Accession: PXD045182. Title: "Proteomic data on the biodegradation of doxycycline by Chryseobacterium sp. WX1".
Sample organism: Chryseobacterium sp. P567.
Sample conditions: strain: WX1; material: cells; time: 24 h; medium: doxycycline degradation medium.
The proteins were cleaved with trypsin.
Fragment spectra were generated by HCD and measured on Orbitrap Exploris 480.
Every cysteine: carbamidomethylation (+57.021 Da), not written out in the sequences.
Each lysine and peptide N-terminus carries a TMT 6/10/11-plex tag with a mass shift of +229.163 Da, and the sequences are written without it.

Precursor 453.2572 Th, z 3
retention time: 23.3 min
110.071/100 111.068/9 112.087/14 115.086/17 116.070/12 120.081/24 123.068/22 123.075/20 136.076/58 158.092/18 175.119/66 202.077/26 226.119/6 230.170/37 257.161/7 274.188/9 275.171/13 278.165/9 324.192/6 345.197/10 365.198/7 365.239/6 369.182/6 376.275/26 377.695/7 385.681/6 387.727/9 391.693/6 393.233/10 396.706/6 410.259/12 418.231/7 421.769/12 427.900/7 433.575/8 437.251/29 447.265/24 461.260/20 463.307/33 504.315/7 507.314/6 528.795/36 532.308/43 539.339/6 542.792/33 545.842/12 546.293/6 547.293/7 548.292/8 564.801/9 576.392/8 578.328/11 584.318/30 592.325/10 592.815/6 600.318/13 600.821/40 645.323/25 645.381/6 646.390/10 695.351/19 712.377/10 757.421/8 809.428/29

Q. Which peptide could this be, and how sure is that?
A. YRPQFYVR
Estimated probability: 99%
Alternatives: n/a

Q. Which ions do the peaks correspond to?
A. 112.087: imm. R-NH3 | 120.081: imm. F | 136.076: imm. Y | 158.092: y1-NH3 | 175.119: y1 | 226.119: internal PQ | 230.170: tag ion | 257.161: y2-NH3 | 274.188: y2 | 275.171: b2²⁺ | 365.239: a1 | 387.727: b4²⁺ | 393.233: b1 | 396.706: y6-NH3²⁺ | 437.251: y3 | 461.260: b5²⁺ | 532.308: b2-NH3 | 542.792: b6²⁺ | 584.318: y4 | 592.325: b7²⁺ | 646.390: b3 | 695.351: y5-NH3 | 712.377: y5 | 757.421: b4-NH3 | 809.428: y6

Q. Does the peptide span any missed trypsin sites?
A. None were missed.

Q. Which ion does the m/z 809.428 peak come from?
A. m/z 809.428 corresponds to y6, i.e. the last 6 residues (PQFYVR), charge 1+.